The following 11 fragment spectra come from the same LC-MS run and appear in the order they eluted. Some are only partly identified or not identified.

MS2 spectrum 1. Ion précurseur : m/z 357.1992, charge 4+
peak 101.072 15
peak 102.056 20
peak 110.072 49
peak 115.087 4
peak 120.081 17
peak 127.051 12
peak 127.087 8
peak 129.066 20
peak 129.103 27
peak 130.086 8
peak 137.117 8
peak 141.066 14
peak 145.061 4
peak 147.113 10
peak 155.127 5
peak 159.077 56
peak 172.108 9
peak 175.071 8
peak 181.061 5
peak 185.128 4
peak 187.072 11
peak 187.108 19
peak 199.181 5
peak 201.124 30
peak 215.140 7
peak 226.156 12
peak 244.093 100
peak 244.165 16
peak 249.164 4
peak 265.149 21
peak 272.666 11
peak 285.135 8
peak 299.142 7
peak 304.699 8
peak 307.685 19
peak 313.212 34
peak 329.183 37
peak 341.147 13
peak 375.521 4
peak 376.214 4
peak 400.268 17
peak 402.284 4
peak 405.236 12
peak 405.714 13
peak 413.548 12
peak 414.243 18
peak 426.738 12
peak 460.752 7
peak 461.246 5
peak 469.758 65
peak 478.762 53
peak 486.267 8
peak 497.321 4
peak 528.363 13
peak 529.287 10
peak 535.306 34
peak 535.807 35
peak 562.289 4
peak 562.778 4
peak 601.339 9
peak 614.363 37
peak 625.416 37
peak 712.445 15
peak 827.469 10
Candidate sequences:
1. AGDLLEDSPKRPK 99%
Peak annotations: 101.072 -> a2 | 102.056 -> immonium E | 129.066 -> b2 | 129.103 -> y1-H2O | 130.086 -> y1-NH3 | 147.113 -> y1 | 226.156 -> y2-H2O | 244.093 -> b3 | 244.165 -> y2 | 304.699 -> y5-NH3++ | 313.212 -> y5++ | 400.268 -> y3 | 405.236 -> y7-H2O++ | 414.243 -> y7++ | 469.758 -> y8-H2O++ | 478.762 -> y8++ | 528.363 -> y4 | 535.306 -> y9++ | 535.807 -> y9++ iso1 | 625.416 -> y5 | 712.445 -> y6 | 827.469 -> y7

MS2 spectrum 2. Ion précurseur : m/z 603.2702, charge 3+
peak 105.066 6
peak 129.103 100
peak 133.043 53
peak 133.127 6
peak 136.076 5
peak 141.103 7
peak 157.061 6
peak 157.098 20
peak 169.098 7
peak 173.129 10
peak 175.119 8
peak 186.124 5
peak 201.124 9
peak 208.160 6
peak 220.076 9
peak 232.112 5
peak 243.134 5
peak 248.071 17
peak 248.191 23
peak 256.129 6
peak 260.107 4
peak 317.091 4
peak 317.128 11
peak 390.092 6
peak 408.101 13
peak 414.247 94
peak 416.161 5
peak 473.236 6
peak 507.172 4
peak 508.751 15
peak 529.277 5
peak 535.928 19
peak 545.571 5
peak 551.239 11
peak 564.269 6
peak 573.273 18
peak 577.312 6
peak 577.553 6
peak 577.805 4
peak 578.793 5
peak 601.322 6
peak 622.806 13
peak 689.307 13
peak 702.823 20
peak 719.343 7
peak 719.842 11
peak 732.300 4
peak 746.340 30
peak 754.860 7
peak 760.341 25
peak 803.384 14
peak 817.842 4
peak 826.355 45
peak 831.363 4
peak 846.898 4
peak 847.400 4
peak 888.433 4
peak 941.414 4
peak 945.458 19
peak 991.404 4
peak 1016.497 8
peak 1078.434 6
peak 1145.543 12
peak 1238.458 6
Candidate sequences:
1. GVC[Carbamidomethyl]SC[Carbamidomethyl]VEAGKAC[Carbamidomethyl]DPAAR 99%
Peak annotations: 129.103 -> a2 | 133.043 -> immonium C(cam) | 141.103 -> internal-PA-CO | 157.098 -> b2 | 169.098 -> internal-PA | 175.119 -> y1 | 186.124 -> internal-GK | 220.076 -> internal-C[Carbamidomethyl]S-CO | 232.112 -> internal-VC[Carbamidomethyl]-CO | 248.071 -> internal-C[Carbamidomethyl]S | 260.107 -> internal-VC[Carbamidomethyl] | 317.128 -> b3 | 390.092 -> internal-C[Carbamidomethyl]SC[Carbamidomethyl]-H2O | 408.101 -> internal-C[Carbamidomethyl]SC[Carbamidomethyl] | 414.247 -> y4 | 473.236 -> y9++ | 507.172 -> internal-VC[Carbamidomethyl]SC[Carbamidomethyl] | 508.751 -> y10++ | 529.277 -> y5 | 551.239 -> y15+++ | 564.269 -> y11-H2O++ | 573.273 -> y11++ | 622.806 -> y12++ | 689.307 -> y6 | 702.823 -> y13++ | 746.340 -> y14++ | 760.341 -> y7 | 817.842 -> y15-NH3++ | 826.355 -> y15++ | 888.433 -> y8 | 945.458 -> y9 | 1016.497 -> y10 | 1145.543 -> y11

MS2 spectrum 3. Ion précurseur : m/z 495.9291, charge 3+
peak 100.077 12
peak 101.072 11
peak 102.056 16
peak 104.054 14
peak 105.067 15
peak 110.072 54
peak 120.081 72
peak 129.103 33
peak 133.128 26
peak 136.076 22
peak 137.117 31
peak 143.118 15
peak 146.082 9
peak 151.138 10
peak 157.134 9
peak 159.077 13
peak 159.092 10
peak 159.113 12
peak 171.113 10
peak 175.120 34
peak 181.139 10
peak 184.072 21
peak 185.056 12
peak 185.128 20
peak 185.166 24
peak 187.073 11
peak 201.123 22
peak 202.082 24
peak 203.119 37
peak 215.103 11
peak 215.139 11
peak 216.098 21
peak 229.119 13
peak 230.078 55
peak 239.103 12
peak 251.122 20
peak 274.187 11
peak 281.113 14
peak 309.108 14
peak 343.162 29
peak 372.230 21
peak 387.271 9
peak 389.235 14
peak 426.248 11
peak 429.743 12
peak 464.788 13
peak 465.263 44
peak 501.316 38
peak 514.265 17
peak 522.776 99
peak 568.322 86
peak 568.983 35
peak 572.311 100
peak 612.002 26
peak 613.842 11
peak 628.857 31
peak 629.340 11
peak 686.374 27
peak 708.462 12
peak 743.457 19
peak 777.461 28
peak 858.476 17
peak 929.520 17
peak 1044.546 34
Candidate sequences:
1. NDLVDADNKNLVR 99%
Peak annotations: 159.077 -> internal-DA-CO | 175.120 -> y1 | 187.073 -> internal-DA | 201.123 -> internal-DL-CO | 202.082 -> a2 | 215.103 -> internal-VD | 229.119 -> internal-DL | 230.078 -> b2 | 274.187 -> y2 | 343.162 -> b3 | 372.230 -> y6++ | 387.271 -> y3 | 429.743 -> y7++ | 465.263 -> y8++ | 501.316 -> y4 | 514.265 -> y9-NH3++ | 522.776 -> y9++ | 572.311 -> y10++ | 628.857 -> y11++ | 686.374 -> y12++ | 743.457 -> y6 | 858.476 -> y7 | 929.520 -> y8 | 1044.546 -> y9

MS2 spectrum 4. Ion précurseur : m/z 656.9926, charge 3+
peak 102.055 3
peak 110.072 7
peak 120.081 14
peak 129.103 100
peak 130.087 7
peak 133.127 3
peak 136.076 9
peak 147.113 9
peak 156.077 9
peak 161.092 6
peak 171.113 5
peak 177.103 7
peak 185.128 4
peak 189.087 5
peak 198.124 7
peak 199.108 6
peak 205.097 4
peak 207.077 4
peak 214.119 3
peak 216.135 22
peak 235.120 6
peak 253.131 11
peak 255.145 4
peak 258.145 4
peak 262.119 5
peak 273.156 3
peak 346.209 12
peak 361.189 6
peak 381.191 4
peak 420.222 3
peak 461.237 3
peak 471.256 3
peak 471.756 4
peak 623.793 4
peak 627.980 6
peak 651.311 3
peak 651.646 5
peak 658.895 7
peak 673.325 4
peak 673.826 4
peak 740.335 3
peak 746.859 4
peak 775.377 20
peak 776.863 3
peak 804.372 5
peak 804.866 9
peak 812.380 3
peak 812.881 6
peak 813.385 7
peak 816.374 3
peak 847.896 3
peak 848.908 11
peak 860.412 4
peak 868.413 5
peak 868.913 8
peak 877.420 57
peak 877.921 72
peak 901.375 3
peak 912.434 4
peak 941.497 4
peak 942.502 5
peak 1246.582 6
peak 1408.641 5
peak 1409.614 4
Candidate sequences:
1. SKGFGFVSFERHEDAQK 99%
Peak annotations: 102.055 -> immonium E | 110.072 -> immonium H | 120.081 -> immonium F | 129.103 -> y1-H2O | 130.087 -> y1-NH3 | 147.113 -> y1 | 198.124 -> b2-H2O | 199.108 -> b2-NH3 | 216.135 -> b2 | 255.145 -> b3-H2O | 258.145 -> y2-NH3 | 262.119 -> internal-GFG | 273.156 -> b3 | 346.209 -> y3 | 420.222 -> b4 | 461.237 -> y4 | 623.793 -> y10++ | 627.980 -> y16+++ | 651.311 -> precursor-NH3+++ | 651.646 -> precursor-NH3+++ iso1 | 673.325 -> y11++ | 673.826 -> y11++ iso1 | 746.859 -> y12++ | 775.377 -> y13++ | 812.380 -> b14++ | 812.881 -> b14++ iso1 | 813.385 -> b14++ iso2 | 847.896 -> b15++ | 848.908 -> y14++ | 868.413 -> y15-H2O++ | 868.913 -> y15-NH3++ | 877.420 -> y15++ | 877.921 -> y15++ iso1 | 1246.582 -> y10

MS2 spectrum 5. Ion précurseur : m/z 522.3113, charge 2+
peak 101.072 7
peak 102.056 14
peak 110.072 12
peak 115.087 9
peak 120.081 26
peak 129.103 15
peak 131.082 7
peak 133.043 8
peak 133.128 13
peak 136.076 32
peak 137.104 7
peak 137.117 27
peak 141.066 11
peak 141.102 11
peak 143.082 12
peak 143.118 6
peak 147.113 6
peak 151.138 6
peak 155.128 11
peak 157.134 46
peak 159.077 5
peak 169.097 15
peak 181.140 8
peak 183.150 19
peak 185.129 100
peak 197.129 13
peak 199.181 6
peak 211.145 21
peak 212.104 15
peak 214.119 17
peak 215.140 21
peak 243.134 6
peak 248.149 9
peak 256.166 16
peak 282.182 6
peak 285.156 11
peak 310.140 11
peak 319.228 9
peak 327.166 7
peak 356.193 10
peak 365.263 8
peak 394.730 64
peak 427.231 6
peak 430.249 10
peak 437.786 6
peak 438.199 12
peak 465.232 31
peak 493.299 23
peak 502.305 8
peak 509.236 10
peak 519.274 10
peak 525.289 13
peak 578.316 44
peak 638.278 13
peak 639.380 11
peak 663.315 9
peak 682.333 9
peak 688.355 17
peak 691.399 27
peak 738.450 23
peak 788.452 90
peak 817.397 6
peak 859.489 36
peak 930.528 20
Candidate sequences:
1. LAAPLLGSSSK 99%
Peak annotations: 115.087 -> internal-AA-CO | 129.103 -> y1-H2O | 141.102 -> internal-AP-CO | 143.082 -> internal-AA | 147.113 -> y1 | 157.134 -> a2 | 169.097 -> internal-AP | 183.150 -> internal-PL-CO | 185.129 -> b2 | 211.145 -> internal-PL | 256.166 -> b3 | 282.182 -> internal-APL | 394.730 -> y8++ | 430.249 -> y9++ | 465.232 -> y5 | 578.316 -> y6 | 691.399 -> y7 | 788.452 -> y8 | 859.489 -> y9 | 930.528 -> y10

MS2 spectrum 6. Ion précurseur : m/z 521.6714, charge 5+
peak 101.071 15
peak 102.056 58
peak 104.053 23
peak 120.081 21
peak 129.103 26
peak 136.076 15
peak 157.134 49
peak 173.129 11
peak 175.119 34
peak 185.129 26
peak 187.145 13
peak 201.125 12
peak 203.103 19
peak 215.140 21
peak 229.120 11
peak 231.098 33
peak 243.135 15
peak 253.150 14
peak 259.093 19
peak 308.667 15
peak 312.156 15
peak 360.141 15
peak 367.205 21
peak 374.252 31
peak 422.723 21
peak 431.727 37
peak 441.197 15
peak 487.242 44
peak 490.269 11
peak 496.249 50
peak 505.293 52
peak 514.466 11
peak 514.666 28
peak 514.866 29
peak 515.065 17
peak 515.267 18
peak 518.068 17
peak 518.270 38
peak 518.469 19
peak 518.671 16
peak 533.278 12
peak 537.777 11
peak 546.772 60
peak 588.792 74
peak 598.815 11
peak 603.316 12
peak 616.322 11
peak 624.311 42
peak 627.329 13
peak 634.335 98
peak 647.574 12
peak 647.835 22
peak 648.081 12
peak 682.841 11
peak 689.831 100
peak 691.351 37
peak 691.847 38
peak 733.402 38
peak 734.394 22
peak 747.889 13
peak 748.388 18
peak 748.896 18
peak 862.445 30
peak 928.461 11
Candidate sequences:
1. QSLEEQKKLEGELTEEVEMAKR 90%
Peak annotations: 101.071 -> a1 | 102.056 -> immonium E | 104.053 -> immonium M | 173.129 -> internal-SL-CO | 175.119 -> y1 | 187.145 -> internal-LT-CO | 201.125 -> internal-SL | 203.103 -> internal-TE-CO | 215.140 -> internal-LT | 229.120 -> internal-EV | 231.098 -> internal-TE | 243.135 -> internal-LE | 253.150 -> y4++ | 259.093 -> internal-EE | 308.667 -> y5-H2O++ | 312.156 -> b3-NH3 | 360.141 -> internal-TEE | 367.205 -> y6++ | 374.252 -> y3 | 422.723 -> y7-H2O++ | 431.727 -> y7++ | 441.197 -> b4-NH3 | 487.242 -> y8-H2O++ | 496.249 -> y8++ | 505.293 -> y4 | 518.068 -> precursor-H2O^5 | 518.270 -> precursor-NH3^5 | 518.469 -> precursor-NH3^5 iso1 | 518.671 -> precursor-NH3^5 iso2 | 546.772 -> y9++ | 598.815 -> b10-NH3++ | 603.316 -> y10++ | 616.322 -> y5-H2O | 627.329 -> b11-NH3++ | 634.335 -> y5 | 691.351 -> b12-H2O++ | 691.847 -> b12-NH3++ | 733.402 -> y6 | 747.889 -> b13-H2O++ | 748.388 -> b13-NH3++ | 748.896 -> b13-NH3++ iso1 | 862.445 -> y7

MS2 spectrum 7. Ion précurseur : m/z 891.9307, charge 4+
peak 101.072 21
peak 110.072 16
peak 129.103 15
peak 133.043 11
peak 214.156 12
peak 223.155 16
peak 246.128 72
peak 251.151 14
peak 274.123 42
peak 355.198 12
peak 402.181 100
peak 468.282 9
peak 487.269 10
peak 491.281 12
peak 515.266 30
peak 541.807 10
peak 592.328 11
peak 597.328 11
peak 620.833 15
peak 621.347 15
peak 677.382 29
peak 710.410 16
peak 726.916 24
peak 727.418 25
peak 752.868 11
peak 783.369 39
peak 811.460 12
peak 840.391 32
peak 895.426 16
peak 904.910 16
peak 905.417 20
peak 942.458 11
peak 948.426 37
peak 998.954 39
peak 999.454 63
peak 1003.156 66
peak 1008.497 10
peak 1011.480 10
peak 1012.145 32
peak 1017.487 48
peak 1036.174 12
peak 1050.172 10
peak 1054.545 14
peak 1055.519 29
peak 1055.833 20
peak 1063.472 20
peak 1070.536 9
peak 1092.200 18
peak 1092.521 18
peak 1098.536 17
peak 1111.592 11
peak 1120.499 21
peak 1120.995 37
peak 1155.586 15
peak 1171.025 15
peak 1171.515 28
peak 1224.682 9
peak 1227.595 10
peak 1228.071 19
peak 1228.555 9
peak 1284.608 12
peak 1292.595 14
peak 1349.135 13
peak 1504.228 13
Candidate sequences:
1. C[Carbamidomethyl]LQIPEKLELTNETSENPTQSPWC[Carbamidomethyl]SQYRR 90%
Peak annotations: 101.072 -> immonium Q | 133.043 -> a1 | 246.128 -> a2 | 274.123 -> b2 | 355.198 -> internal-PEK | 402.181 -> b3 | 468.282 -> internal-IPEK | 487.269 -> a4 | 515.266 -> b4 | 597.328 -> internal-PEKLE | 710.410 -> internal-PEKLEL | 783.369 -> y12++ | 840.391 -> y13++ | 904.910 -> y14++ | 905.417 -> y14++ iso1 | 948.426 -> y15++ | 998.954 -> y16++ | 999.454 -> y16++ iso1 | 1017.487 -> y25+++ | 1063.472 -> y17++ | 1111.592 -> b9 | 1120.499 -> y18++ | 1120.995 -> y18++ iso1 | 1171.025 -> y19++ | 1224.682 -> b10

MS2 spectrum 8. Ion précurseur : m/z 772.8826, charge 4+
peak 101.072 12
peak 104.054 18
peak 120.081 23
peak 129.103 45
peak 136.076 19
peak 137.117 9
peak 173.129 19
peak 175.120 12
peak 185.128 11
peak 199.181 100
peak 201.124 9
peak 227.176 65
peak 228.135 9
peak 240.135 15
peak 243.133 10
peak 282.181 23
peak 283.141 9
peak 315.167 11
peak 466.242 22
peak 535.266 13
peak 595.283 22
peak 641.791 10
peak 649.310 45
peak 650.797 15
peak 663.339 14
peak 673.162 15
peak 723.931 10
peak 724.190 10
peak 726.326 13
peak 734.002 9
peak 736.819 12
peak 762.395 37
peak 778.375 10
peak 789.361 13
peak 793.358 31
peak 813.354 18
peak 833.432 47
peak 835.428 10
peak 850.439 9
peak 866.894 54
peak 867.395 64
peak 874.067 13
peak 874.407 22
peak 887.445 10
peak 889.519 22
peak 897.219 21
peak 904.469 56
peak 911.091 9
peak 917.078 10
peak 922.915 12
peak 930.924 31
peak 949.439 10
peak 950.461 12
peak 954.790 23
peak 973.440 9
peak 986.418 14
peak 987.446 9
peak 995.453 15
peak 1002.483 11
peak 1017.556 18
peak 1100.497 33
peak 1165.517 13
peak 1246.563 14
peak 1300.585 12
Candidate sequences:
1. LLIEKYEPNQQFLERDQMSMEGFSR 99%
Peak annotations: 101.072 -> immonium Q | 104.054 -> immonium M | 120.081 -> immonium F | 136.076 -> immonium Y | 175.120 -> y1 | 199.181 -> a2 | 227.176 -> b2 | 243.133 -> internal-IE | 466.242 -> y4 | 595.283 -> y5 | 726.326 -> y6 | 734.002 -> y18+++ | 736.819 -> y12++ | 793.358 -> y13++ | 813.354 -> y7 | 866.894 -> y14++ | 867.395 -> y14++ iso1 | 874.067 -> y21+++ | 874.407 -> y21+++ iso1 | 917.078 -> y22+++ | 930.924 -> y15++ | 954.790 -> y23+++ | 1100.497 -> y18++ | 1246.563 -> y20++

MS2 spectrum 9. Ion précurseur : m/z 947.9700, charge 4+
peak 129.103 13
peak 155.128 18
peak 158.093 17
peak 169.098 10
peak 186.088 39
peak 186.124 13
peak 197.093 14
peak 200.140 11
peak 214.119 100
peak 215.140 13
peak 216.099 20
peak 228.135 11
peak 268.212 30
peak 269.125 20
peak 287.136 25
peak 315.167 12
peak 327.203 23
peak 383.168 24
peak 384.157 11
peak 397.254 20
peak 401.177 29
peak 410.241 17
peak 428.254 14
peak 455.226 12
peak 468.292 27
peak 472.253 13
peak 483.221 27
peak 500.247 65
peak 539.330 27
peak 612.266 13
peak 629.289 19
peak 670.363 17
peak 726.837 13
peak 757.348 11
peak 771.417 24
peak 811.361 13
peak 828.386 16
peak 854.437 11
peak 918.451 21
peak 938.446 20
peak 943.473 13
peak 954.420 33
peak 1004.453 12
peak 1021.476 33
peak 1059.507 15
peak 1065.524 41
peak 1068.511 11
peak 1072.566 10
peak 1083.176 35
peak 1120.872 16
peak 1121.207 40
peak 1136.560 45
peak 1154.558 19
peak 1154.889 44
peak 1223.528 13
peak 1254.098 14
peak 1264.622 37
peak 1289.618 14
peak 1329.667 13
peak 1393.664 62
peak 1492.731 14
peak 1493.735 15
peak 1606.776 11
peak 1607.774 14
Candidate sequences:
1. VNLTLADLEQ[Deamidated]LAGSDLKVPNEDTKSDGPETTTQC[Carbamidomethyl]K 70%
2. VNLTLADLEQLAGSDLKVPNEDTKSDGPETTTQC[Carbamidomethyl]K selected as M+1 20%
Peak annotations (best match): 129.103 -> y1-H2O | 186.124 -> a2 | 197.093 -> b2-NH3 | 214.119 -> b2 | 216.099 -> internal-AGS | 327.203 -> b3 | 410.241 -> b4-H2O | 428.254 -> b4 | 612.266 -> y11++ | 726.837 -> y13++ | 943.473 -> precursor-H2O++++ | 954.420 -> y17++ | 1021.476 -> y9 | 1121.207 -> y31+++ | 1154.889 -> y32+++ | 1223.528 -> y11 | 1254.098 -> y23++ | 1289.618 -> y24++

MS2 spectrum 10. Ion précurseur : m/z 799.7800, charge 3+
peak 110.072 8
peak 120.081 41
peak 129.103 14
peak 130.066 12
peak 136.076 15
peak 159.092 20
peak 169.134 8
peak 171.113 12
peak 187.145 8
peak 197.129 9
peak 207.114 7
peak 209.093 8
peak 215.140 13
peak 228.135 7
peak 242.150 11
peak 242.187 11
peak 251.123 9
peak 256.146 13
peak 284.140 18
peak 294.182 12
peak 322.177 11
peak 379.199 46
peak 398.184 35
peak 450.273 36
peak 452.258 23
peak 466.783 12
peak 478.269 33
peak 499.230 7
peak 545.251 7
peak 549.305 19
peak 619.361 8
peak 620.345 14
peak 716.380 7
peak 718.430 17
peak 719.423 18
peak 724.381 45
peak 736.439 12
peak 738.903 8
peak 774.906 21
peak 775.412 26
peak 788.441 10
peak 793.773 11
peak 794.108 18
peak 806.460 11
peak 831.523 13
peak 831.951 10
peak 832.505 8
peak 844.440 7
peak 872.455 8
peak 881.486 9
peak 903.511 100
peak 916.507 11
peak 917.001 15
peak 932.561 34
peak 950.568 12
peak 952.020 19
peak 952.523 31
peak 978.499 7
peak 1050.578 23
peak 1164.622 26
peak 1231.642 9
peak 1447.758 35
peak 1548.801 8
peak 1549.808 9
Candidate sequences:
1. QPIGVAAVITPWNFPSAMITRK 90%
Peak annotations: 120.081 -> immonium F | 129.103 -> y1-H2O | 159.092 -> immonium W | 171.113 -> internal-IG | 187.145 -> internal-IT-CO | 197.129 -> internal-IT-H2O | 209.093 -> b2-NH3 | 215.140 -> internal-IT | 228.135 -> internal-GVA | 242.150 -> internal-VAA | 256.146 -> internal-PW-CO | 284.140 -> internal-PW | 322.177 -> b3-NH3 | 379.199 -> b4-NH3 | 398.184 -> internal-PWN | 452.258 -> y8++ | 478.269 -> b5-NH3 | 499.230 -> internal-TPWN | 545.251 -> internal-PWNF | 549.305 -> b6-NH3 | 619.361 -> b7-H2O | 620.345 -> b7-NH3 | 718.430 -> b8-H2O | 719.423 -> y6 | 724.381 -> y12++ | 736.439 -> b8 | 774.906 -> y13++ | 775.412 -> y13++ iso1 | 788.441 -> y7-H2O | 793.773 -> precursor-H2O+++ | 794.108 -> precursor-NH3+++ | 806.460 -> y7 | 903.511 -> y8 | 916.507 -> y16++ | 917.001 -> y16++ iso1 | 932.561 -> b10-H2O | 950.568 -> b10 | 952.020 -> y17++ | 952.523 -> y17++ iso1 | 1050.578 -> y9 | 1164.622 -> y10 | 1447.758 -> y12 | 1548.801 -> y13 | 1549.808 -> y13 iso1

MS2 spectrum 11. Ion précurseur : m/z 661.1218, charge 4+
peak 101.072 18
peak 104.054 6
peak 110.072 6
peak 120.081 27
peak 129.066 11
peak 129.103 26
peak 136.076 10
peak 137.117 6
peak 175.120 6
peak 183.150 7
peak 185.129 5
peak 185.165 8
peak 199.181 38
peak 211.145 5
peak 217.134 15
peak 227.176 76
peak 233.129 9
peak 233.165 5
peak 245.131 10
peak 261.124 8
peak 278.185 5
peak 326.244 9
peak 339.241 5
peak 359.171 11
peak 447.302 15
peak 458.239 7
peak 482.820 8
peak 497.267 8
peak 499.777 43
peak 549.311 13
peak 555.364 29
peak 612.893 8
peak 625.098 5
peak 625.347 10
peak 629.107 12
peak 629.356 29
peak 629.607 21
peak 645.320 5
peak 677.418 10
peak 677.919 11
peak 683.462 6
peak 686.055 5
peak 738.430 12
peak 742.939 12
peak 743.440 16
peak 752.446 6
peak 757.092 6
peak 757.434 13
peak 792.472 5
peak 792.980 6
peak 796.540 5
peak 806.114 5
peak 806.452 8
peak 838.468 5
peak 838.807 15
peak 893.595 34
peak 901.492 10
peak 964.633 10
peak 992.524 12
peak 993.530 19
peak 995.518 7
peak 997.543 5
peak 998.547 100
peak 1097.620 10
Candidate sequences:
1. GAPFNVTEKNVMEFLAPLKPVAIR 99%
Peak annotations: 101.072 -> a2 | 104.054 -> immonium M | 120.081 -> immonium F | 129.066 -> b2 | 175.120 -> y1 | 278.185 -> y5++ | 339.241 -> internal-PLK | 359.171 -> internal-PFN | 447.302 -> y8++ | 458.239 -> internal-PFNV | 482.820 -> y9++ | 555.364 -> y5 | 612.893 -> y11++ | 629.107 -> y22++++ | 629.356 -> y22++++ iso1 | 629.607 -> y22++++ iso2 | 677.418 -> y12++ | 677.919 -> y12++ iso1 | 683.462 -> y6 | 686.055 -> y18+++ | 742.939 -> y13++ | 743.440 -> y13++ iso1 | 757.092 -> y20+++ | 792.472 -> y14++ | 792.980 -> y14++ iso1 | 796.540 -> y7 | 806.114 -> y21+++ | 806.452 -> y21+++ iso1 | 838.468 -> y22+++ | 893.595 -> y8 | 964.633 -> y9

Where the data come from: The sample analysed here came from Homo sapiens. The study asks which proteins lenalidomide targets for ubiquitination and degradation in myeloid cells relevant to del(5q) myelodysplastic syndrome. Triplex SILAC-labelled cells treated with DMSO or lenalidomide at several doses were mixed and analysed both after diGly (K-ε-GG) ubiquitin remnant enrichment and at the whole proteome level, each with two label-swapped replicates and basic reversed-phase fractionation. Conditions of this sample: extract: whole proteome; method: triplex SILAC (light/medium/heavy), basic reversed-phase fractionation, Q Exactive; silac mix: light DMSO, medium lenalidomide 1 uM, heavy lenalidomide 10 uM; fraction: 12. Proteins were digested with trypsin. Tandem mass spectra were obtained by HCD.